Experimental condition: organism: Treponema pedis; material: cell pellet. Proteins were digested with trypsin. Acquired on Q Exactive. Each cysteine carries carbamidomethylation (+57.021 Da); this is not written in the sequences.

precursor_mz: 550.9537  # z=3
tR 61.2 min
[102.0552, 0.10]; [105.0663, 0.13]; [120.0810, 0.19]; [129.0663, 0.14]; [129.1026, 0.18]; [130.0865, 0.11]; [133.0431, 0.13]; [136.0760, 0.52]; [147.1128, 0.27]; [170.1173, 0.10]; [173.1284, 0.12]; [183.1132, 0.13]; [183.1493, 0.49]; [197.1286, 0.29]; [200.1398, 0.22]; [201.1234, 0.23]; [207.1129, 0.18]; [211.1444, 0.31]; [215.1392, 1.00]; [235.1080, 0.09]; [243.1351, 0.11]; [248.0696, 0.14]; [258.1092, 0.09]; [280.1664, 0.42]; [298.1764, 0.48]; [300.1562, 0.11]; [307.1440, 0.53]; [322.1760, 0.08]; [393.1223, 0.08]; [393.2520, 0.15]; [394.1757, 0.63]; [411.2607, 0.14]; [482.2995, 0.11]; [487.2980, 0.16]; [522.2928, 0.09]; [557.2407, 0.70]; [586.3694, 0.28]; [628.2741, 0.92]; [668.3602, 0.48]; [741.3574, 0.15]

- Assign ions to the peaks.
  147.1128: y1 +K; 307.1440: y2 +C; 394.1757: y3 +S; 557.2407: y4 +Y; 628.2741: y5 +A; 741.3574: y6 +I; 243.1351: b2 +EI; 129.1026: y1-H2O; 130.0865: y1-NH3; 322.1760: b3-H2O; 522.2928: b5-H2O; 102.0552: a1; 215.1392: a2; 173.1284: internal-LS-CO; 183.1132: internal-LS-H2O; 183.1493: internal-IP-CO; 201.1234: internal-LS; 207.1129: internal-AY-CO; 211.1444: internal-IP; 235.1080: internal-AY; 248.0696: internal-SC; 258.1092: internal-AAD; 280.1664: internal-PLS-H2O; 298.1764: internal-PLS; 300.1562: internal-ADI; 411.2607: internal-IPLS; 482.2995: internal-PLSLA; 133.0431: imm C(cam); 136.0760: imm Y

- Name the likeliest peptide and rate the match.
  1) EIPLSLAADIAYSCK (prob. 0.99)

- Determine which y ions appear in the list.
  y1, y2, y3, y4, y5 and y6.

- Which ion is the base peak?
  m/z 215.1392 represents a2, namely the first 2 residues (EI), charge 1+, minus CO.

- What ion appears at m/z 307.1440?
  m/z 307.1440 is identified as y2, representing the last 2 residues (CK), charge 1+.